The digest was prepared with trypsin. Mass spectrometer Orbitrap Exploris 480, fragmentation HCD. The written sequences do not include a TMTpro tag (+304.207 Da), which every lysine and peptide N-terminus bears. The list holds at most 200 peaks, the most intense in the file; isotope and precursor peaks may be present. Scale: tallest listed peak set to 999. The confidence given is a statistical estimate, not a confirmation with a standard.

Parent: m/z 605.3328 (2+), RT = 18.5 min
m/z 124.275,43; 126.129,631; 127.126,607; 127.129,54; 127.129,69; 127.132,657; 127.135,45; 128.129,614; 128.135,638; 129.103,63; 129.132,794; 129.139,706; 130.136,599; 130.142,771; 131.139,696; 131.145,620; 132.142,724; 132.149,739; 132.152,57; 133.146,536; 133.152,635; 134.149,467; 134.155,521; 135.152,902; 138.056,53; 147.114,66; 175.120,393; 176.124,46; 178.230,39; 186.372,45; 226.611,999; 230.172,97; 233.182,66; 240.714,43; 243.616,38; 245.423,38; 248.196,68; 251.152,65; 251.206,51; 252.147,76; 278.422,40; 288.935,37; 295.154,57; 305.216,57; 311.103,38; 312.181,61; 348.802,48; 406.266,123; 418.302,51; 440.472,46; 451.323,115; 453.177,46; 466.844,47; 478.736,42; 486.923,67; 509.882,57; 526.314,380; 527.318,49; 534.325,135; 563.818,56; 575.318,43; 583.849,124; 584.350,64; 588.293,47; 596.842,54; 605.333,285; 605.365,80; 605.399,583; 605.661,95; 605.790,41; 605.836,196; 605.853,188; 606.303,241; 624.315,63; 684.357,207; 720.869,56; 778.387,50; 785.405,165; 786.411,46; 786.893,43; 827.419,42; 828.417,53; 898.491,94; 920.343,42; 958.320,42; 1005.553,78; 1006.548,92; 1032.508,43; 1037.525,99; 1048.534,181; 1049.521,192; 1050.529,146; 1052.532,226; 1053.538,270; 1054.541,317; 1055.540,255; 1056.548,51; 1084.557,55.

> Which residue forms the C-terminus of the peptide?
R, that is, arginine.

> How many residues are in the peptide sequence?
Peptide length = 7 residues.

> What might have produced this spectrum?
TYDTLHR
Estimated confidence: near certain, 98%

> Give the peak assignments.
135.152 is reporter ion | 129.132 is reporter ion | 130.142 is reporter ion | 132.149 is reporter ion | 132.142 is reporter ion | 129.139 is reporter ion | 131.139 is reporter ion | 127.132 is reporter ion | 128.135 is reporter ion | 133.152 is reporter ion | 126.129 is reporter ion | 131.145 is reporter ion | 128.129 is reporter ion | 127.126 is reporter ion | 130.136 is reporter ion | 133.146 is reporter ion | 134.155 is reporter ion | 134.149 is reporter ion | 175.120 is y1 | 526.314 is y4 | 605.333 is precursor++ | 684.357 is b3 | 785.405 is b4 | 406.266 is b1 | 898.491 is b5 | 127.129 is reporter ion | 624.315 is y5-NH3 | 312.181 is y2 | 132.152 is reporter ion | 305.216 is whole tag | 295.154 is y2-NH3 | 127.129 is reporter ion | 527.318 is y4 13C | 176.124 is y1 13C | 786.411 is b4 13C | 127.135 is reporter ion